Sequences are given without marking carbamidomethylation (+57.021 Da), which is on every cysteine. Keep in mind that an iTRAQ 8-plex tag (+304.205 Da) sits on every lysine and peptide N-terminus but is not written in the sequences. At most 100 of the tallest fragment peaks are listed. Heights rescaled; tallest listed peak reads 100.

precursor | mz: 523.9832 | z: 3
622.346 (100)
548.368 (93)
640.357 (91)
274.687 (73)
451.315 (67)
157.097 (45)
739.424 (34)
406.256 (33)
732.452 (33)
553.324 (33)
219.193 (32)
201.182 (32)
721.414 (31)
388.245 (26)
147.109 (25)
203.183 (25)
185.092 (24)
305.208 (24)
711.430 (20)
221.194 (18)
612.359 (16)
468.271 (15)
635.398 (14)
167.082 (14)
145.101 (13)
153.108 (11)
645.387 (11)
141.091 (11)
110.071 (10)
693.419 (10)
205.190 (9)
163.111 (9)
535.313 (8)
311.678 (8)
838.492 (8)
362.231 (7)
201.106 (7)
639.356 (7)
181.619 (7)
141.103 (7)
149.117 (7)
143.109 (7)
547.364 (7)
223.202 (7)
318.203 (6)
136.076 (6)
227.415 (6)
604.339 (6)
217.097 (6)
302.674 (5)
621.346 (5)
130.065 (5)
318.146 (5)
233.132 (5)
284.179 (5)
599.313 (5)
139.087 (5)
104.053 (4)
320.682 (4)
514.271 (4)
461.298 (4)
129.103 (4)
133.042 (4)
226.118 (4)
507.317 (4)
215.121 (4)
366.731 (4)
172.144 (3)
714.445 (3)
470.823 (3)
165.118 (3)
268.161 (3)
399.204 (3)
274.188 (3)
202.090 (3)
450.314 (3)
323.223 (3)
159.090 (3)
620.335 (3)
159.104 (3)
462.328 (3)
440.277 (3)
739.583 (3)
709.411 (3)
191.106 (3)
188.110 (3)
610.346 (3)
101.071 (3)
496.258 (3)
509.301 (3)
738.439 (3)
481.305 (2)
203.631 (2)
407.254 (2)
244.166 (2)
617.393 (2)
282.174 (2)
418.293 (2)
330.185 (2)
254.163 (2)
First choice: TFSVVPSPK [secure]
Mods: only the fixed ones
Chemical formula: C59[13C]14H120N16[15N]2O19
Monoisotopic mass: 1568.9388 Da
Precursor error: -7.0 ppm
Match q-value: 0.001
Measured neutral mass: 1568.928 Da
Specificity: one end was not made by the enzyme
Interpreted peaks: y1 451.315 | y2 548.368 | y2²⁺ 274.687 | y3 635.398 | y3²⁺ 318.203 | y4 732.452 | y4²⁺ 366.731 | b1 406.256 | b2 553.324 | b3 640.357 | b4 739.424 | b5 838.492 | y3-H2O 617.393 | y4-H2O 714.445 | y5-H2O²⁺ 407.254 | b2-H2O 535.313 | b3-H2O 622.346 | b4-H2O 721.414 | a3 612.359 | a4 711.430 | internal PS-CO 157.097 | internal PS-H2O 167.082 | internal PS 185.092 | whole tag 305.208

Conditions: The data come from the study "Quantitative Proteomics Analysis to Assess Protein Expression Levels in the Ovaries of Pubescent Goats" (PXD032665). The biological source of the sample is Capra hircus. Sample details: strain: Anhui white goat; material: ovary; itraq mix: prepubertal and pubertal ovaries. Peptides were produced with trypsin as the protease. Tandem mass spectra were obtained on Q Exactive HF.